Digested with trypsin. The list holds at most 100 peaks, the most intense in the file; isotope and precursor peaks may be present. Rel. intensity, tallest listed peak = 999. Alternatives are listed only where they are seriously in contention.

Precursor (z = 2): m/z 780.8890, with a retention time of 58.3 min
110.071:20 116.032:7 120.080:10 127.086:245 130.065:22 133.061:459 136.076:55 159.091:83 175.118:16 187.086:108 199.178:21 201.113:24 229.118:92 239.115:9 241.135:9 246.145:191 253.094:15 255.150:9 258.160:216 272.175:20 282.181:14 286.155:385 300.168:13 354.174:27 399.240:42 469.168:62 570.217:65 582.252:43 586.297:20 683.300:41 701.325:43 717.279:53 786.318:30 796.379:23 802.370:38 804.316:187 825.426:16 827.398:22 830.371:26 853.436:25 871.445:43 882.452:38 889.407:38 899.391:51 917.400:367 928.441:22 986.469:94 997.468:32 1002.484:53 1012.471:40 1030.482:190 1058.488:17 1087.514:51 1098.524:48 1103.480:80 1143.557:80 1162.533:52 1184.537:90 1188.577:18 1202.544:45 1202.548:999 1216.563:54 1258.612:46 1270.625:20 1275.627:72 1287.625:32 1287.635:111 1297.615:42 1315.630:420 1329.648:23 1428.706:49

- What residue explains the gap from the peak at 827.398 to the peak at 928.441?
  The spacing of 101.043 matches threonine (T), whose residue mass is 101.048.

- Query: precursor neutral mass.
  The expression (m/z − 1.00728) × 2 evaluates to 1559.763 Da.

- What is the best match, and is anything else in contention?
    VWLSFTHDTDILN (prob. 95%)
  VWLSFTHDTDIIN (prob. 5%)

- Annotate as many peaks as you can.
  imm(H): 110.071
y1-NH3: 116.032
imm(F): 120.080
y1: 133.061
imm(W): 159.091
y2-NH3: 229.118
int TH: 239.115
y2: 246.145
int HD: 253.094
a2: 258.160
int WL-CO: 272.175
b2: 286.155
int WL: 300.168
b3: 399.240
int HDTD: 469.168
y7: 827.398
b7-H2O: 853.436
b7: 871.445
y8: 928.441
b8: 986.469
y9-NH3: 1058.488
b9: 1087.514
y10: 1162.533
b10-H2O: 1184.537
b10: 1202.548
y11-NH3: 1258.612
y11: 1275.627
a11: 1287.635
b11-H2O: 1297.615
b11: 1315.630
b12: 1428.706